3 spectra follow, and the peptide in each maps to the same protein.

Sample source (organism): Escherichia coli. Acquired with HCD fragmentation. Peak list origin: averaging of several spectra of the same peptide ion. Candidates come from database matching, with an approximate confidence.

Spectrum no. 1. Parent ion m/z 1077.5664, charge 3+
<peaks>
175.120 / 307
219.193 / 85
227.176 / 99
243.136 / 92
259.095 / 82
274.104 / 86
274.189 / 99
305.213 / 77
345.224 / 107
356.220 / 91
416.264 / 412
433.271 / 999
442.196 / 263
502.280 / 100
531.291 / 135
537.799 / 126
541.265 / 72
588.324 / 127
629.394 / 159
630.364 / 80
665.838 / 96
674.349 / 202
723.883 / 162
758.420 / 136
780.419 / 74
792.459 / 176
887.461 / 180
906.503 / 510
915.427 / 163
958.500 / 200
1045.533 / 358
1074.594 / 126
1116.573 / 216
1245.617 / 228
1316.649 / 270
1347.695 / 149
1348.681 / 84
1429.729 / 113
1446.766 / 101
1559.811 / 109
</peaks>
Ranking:
* [iTRAQ8plex]-QPVYNPATGDVLLEIAEASAEQVDAAVR	almost certain, 99%
What each peak is:
175.120  y1
274.189  y2
345.224  y3
416.264  y4
531.291  y5
630.364  y6
758.420  y7
887.461  y8
958.500  y9
1045.533  y10
1116.573  y11
1245.617  y12
1316.649  y13
1429.729  y14
433.271  b1
629.394  b3
792.459  b4
906.503  b5
1074.594  b7
1347.695  b10
1446.766  b11
227.176  internal-LL
243.136  internal-LE
274.104  internal-TGD
356.220  internal-LLE
442.196  internal-PATGD
541.265  internal-PATGDV
305.213  whole tag
1348.681  b10 isotope

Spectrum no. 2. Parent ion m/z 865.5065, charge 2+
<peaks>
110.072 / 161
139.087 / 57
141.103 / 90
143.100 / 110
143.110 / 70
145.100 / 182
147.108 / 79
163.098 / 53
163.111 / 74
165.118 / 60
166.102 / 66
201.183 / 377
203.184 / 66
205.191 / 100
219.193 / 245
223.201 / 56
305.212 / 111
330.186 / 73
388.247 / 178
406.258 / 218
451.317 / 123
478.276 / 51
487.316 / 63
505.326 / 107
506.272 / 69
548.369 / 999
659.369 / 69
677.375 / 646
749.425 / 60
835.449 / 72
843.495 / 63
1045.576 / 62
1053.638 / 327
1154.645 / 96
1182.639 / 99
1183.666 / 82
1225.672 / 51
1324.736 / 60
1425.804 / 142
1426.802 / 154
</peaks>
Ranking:
* [iTRAQ8plex]-TVGDPLTGHPK[iTRAQ8plex]	almost certain, 99%
What each peak is:
451.317  y1
548.369  y2
843.495  y5
1053.638  y7
1225.672  y9
1324.736  y10
406.258  b1
505.326  b2
677.375  b4
1045.576  b8
1182.639  b9
487.316  b2-H2O
659.369  b4-H2O
1154.645  a9
506.272  internal-PLTGH
110.072  immonium H
305.212  whole tag

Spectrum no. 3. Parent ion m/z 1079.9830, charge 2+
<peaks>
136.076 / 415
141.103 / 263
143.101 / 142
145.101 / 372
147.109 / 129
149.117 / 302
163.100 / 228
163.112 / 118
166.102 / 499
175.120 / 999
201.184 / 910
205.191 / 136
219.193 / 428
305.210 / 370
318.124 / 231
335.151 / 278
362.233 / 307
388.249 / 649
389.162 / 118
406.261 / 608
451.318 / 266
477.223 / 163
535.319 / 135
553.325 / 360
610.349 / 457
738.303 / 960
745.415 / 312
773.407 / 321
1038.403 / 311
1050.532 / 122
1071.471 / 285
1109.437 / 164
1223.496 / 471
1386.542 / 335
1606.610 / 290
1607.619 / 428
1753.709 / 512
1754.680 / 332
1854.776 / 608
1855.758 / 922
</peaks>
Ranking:
* [iTRAQ8plex]-TFGYYNAGQDC[Carbamidomethyl]TAAC[Carbamidomethyl]R	almost certain, 99%
What each peak is:
175.120  y1
335.151  y2
477.223  y4
738.303  y6
1038.403  y9
1109.437  y10
1223.496  y11
1386.542  y12
1606.610  y14
406.261  b1
553.325  b2
610.349  b3
773.407  b4
1050.532  b6
318.124  y2-NH3
389.162  y3-NH3
535.319  b2-H2O
745.415  a4
1071.471  precursor-NH3++
136.076  immonium Y
305.210  whole tag
1607.619  y14 isotope

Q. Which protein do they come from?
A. Gamma-aminobutyraldehyde dehydrogenase (patD, P77674).

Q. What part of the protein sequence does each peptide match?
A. QPVYNPATGDVLLEIAEASAEQVDAAVR (19-46), TVGDPLTGHPK (206-216), TFGYYNAGQDCTAACR (270-285).

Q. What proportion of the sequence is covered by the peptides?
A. They account for 55 of the protein's 474 residues (12%).